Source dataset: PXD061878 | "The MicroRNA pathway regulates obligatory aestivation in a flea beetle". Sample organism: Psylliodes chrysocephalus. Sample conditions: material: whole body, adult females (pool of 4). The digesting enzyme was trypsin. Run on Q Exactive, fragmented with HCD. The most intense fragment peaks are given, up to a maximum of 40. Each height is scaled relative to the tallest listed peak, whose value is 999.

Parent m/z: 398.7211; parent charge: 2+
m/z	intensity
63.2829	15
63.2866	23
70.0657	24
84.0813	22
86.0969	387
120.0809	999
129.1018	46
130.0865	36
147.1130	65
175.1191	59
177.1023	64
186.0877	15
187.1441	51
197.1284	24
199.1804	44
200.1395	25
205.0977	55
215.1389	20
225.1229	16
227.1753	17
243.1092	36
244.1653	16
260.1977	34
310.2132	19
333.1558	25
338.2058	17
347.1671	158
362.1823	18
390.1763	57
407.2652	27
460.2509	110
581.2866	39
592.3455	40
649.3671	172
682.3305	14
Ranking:
- FGGQFIK, 0.99
Chemical formula: C39H57N9O9
Error: -0.3 ppm
Backbone bonds with an ion: 5 of 6
Protein's organism: Psylliodes chrysocephalus
Precursor neutral mass: 795.428 Da
Order not fixed by the main ion series: G3-Q4
Ions assigned:
147.1130  y1 +K
260.1977  y2 +I
407.2652  y3 +F
592.3455  y5 +GQ
649.3671  y6 +G
205.0977  b2 +FG
390.1763  b4 +GQ
129.1018  y1-H2O
130.0865  y1-NH3
177.1023  a2
362.1823  a4
186.0877  int GQ
243.1092  int GGQ
333.1558  int GQF
84.0813  imm K-NH3
86.0969  imm L/I
120.0809  imm F